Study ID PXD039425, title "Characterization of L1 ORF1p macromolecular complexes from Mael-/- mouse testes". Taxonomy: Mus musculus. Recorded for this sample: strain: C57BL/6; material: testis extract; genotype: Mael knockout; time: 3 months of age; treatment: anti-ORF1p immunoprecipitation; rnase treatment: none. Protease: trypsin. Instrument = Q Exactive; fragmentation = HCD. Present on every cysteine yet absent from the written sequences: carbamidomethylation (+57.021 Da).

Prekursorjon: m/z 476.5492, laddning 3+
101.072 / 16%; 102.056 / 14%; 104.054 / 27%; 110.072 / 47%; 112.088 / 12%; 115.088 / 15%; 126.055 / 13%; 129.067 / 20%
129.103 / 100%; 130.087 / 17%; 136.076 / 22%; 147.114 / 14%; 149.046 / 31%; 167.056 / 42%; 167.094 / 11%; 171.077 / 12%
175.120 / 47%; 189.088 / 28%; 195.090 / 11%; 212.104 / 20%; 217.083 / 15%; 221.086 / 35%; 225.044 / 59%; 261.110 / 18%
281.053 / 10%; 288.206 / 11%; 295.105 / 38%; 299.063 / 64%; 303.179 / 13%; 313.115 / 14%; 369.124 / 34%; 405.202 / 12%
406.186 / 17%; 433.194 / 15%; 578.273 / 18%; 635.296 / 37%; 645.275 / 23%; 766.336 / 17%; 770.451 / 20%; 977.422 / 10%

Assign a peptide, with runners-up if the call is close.
QQGHPNMGGSMQR [high]

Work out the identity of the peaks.
mz,ion
101.072,a1
104.054,imm. M
110.072,imm. H
112.088,imm. R-NH3
175.120,y1
303.179,y2
406.186,GHPN internal
433.194,b4-H2O
578.273,y5
635.296,y6
645.275,b6-NH3
766.336,y7

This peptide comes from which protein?
Single-stranded DNA-binding protein 3 (Ssbp3, Q9D032), residues 190 to 202.